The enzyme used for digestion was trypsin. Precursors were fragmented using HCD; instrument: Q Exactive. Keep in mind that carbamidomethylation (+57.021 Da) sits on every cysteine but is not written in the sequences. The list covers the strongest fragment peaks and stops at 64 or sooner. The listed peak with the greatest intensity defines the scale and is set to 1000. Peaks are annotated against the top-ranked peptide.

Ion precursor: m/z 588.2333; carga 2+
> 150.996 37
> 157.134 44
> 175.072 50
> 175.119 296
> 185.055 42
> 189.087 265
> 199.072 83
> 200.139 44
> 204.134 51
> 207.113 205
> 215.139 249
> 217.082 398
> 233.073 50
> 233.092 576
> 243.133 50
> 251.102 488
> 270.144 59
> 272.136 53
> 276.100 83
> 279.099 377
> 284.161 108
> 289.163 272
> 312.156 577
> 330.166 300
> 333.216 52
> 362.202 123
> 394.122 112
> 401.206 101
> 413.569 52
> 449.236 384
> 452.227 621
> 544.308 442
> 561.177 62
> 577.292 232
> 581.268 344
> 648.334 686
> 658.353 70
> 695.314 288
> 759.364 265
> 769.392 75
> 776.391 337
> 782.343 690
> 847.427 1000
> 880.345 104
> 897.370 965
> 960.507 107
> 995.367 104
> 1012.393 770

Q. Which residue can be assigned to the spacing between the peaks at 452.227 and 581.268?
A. The separation is 129.041, consistent with glutamate (E) at residue mass 129.043.

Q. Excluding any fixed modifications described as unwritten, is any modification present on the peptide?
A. No, none to report.

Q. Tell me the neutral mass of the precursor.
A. Evaluating 2 × (m/z − 1.00728) gives 1174.452 Da.

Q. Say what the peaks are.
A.
- y1, 175.119
- y2, 289.163
- y3, 452.227
- y4, 581.268
- y5, 695.314
- y6, 782.343
- y7, 897.370
- y8, 1012.393
- b2, 279.099
- b3, 394.122
- y2-NH3, 272.136
- y7-NH3, 880.345
- y8-NH3, 995.367
- a2, 251.102

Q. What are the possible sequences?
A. YDDSNEYNR [high, 99%]
Apparently also in the isolation window: DTIAQAQSGTGK (2+), giving y2 204.134, b2 217.082, b3 330.166, y4 362.202, b4 401.206, y5 449.236, y6 577.292, y7 648.334, y8 776.391, y9 847.427, y10 960.507